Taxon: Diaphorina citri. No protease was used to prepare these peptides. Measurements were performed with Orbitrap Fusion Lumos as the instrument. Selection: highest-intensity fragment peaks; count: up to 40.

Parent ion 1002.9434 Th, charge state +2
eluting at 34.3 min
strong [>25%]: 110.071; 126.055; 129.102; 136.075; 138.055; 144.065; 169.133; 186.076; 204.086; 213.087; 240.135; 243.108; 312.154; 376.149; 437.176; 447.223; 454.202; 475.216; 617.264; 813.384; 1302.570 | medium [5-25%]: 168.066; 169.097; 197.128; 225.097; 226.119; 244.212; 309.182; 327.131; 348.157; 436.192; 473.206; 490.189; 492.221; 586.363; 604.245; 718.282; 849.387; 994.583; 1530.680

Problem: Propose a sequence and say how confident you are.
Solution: VPDYPMPDNYPVYPNHS
Confidence in the match: 0.99

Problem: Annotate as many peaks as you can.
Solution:
454.202,y4
213.087,int. PD
376.149,int. PDY
312.154,b3
447.223,a4
813.384,y7
110.071,imm(H)
243.108,y2
617.264,y5
1302.570,y11
437.176,y4-NH3
136.075,imm(Y)
169.133,a2
475.216,b4
197.128,b2
436.192,y4-H2O
490.189,int. PDNY
718.282,int. PMPDNY
225.097,y2-H2O
327.131,int. PDN
604.245,int. PDYPM